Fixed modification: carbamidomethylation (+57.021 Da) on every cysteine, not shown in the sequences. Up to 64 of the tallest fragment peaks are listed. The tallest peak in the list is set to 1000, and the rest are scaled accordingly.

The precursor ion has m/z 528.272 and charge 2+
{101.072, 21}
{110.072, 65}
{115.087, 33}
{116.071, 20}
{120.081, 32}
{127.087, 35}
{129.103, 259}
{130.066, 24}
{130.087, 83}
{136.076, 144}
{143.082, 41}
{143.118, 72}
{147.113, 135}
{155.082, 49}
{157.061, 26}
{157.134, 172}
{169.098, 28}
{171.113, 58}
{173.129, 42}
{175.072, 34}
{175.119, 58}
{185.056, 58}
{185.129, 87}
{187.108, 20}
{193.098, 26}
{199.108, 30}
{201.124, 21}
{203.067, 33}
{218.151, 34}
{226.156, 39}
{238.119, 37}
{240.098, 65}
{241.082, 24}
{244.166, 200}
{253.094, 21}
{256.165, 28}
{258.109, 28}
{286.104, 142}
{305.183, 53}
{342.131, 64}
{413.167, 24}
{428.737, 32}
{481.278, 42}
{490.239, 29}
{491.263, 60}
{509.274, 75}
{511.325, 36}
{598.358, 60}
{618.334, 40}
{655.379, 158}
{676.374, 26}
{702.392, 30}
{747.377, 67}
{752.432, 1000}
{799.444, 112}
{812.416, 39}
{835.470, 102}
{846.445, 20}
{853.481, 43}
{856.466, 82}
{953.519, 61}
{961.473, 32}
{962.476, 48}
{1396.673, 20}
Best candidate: DSTPGSGPLPK
Assignment confidence: high
Modifications: none
Intensity explained: 57%
Cleavages seen: 7 of 10
Source protein: Splicing factor, arginine/serine-rich 19 (Scaf1, Q5U4C3)
Position in protein: 749-759
Organism: Mus musculus
Neutral mass: 1054.529 Da
Fragment assignments: {"int. PG-CO": 127.087, "y1-H2O": 129.103, "y1-NH3": 130.087, "y1": 147.113, "int. PG": 155.082, "int. TP-CO": 171.113, "a2": 175.072, "b2-H2O": 185.056, "int. TP": 199.108, "b2": 203.067, "y2-H2O": 226.156, "y2": 244.166, "y5++": 256.165, "b3-H2O": 286.104, "int. PGSGPL": 509.274, "y5": 511.325, "y6": 598.358, "y7": 655.379, "y8": 752.432, "y9-H2O": 835.470, "y9": 853.481}

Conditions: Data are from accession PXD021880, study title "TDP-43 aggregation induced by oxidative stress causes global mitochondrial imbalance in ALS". The sample comes from Mus musculus. Digestion protease: trypsin. Spectra from Q Exactive HF. The peak lists were processed by MaxQuant, which moves fragments of known charge to their 1+ m/z.